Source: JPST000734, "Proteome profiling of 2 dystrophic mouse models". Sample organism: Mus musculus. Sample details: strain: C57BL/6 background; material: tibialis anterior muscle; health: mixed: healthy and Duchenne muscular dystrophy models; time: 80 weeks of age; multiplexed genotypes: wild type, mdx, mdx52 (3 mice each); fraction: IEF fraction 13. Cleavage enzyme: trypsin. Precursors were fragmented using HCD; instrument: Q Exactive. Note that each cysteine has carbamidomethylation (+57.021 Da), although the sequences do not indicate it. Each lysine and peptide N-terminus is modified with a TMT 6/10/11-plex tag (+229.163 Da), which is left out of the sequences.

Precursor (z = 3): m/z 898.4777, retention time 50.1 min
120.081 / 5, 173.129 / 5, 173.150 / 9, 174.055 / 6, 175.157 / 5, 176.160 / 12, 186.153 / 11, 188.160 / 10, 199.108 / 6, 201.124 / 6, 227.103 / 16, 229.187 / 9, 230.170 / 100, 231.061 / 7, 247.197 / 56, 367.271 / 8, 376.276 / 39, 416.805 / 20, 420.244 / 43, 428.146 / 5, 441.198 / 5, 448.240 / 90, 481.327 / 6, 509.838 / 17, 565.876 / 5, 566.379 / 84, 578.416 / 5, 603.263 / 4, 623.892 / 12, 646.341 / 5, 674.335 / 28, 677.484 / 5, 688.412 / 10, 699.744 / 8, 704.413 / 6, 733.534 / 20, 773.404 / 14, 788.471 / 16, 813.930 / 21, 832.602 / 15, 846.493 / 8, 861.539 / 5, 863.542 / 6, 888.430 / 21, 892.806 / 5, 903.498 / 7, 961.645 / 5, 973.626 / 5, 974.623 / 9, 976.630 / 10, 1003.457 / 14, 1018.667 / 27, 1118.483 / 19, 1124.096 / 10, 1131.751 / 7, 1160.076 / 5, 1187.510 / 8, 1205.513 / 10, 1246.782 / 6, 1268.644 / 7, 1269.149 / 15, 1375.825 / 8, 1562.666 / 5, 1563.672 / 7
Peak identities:
- int(SI-CO), 173.13
- int(PE-CO), 199.11
- int(SI), 201.12
- int(PE), 227.10
- tag ion, 230.17
- int(DD), 231.06
- y2 2+, 367.27
- y1, 376.28
- y3 2+, 416.81
- a1, 420.24
- int(PEVD), 441.20
- b1, 448.24
- y4 2+, 481.33
- y5 2+, 509.84
- y6 2+, 566.38
- y7 2+, 623.89
- a3, 646.34
- b3, 674.34
- y8 2+, 688.41
- y2, 733.53
- b4, 773.40
- y10 2+, 788.47
- y3, 832.60
- b5, 888.43
- parent-NH3 3+, 892.81
- y12 2+, 903.50
- y4, 961.65
- b6, 1003.46
- y5, 1018.67
- b7, 1118.48
- y6, 1131.75
- b8-H2O, 1187.51
- b8, 1205.51
- y7, 1246.78
- y8, 1375.83
- b11, 1562.67
- b11 isotope, 1563.67
Rank 1: W(diox)PEVDDDSIEDLGEVKK
Confidence in the match: 90%
Calculated mass: 2692.4052 Da
Precursor mass error: +2.3 ppm
Backbone bonds with an ion: 15 of 16
Species: Mus musculus
Order taken from the database: P2-E3